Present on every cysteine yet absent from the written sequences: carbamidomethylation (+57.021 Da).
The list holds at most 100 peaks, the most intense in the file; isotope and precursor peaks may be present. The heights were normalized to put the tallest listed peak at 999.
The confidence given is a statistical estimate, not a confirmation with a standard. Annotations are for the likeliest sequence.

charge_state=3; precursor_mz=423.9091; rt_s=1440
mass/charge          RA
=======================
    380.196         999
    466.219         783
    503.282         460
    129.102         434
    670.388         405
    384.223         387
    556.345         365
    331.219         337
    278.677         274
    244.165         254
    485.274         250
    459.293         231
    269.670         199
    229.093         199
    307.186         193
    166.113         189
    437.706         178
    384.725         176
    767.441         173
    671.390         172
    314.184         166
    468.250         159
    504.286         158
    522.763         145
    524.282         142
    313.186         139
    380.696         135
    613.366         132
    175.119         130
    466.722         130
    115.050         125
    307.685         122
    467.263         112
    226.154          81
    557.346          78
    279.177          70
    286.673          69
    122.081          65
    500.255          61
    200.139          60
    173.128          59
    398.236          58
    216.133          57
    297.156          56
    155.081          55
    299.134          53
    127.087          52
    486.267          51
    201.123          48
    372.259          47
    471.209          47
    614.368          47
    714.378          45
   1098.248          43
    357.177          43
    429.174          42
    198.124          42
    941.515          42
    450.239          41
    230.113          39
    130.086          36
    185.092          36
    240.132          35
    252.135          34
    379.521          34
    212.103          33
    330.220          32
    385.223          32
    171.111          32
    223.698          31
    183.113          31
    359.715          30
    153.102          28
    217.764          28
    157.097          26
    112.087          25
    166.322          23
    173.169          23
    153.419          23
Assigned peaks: y2 244.165; y3 372.259; y4 459.293; y5 556.345; y5^2 278.677; y6 613.366; y6^2 307.186; y7 670.388; y8 767.441; y8^2 384.223; b2 216.133; b5 503.282; b8 714.378; y1-H2O 129.102; y1-NH3 130.086; y2-H2O 226.154; y5-H2O^2 269.670; b2-H2O 198.124; b4-H2O 398.236; b5-H2O 485.274; internal PGG 212.103; internal SPGG 299.134; internal PSK 313.186; internal PGGPSK 524.282; y5^2 M+1 279.177; y6^2 M+1 307.685; y8^2 M+1 384.725; y8^2 M+2 385.223; b5 M+1 504.286; y5 M+1 557.346; y6 M+1 614.368; y7 M+1 671.390
Candidate sequences:
1) KSLSSPGGPSKPK (prob. 0.99)
Modified residues: none
Monoisotopic mass: 1268.7089 Da
Precursor mass error: -2.7 ppm
Explained intensity: 51%
From protein: Tether containing UBX domain for GLUT4 (ASPSCR1, Q9BZE9)
Residues: 271-283
Species: Homo sapiens
Residues whose order the peaks leave open: K1-S2, L3-S5, P12-K13

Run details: The biological source of the sample is Homo sapiens. Fragmentation used: HCD.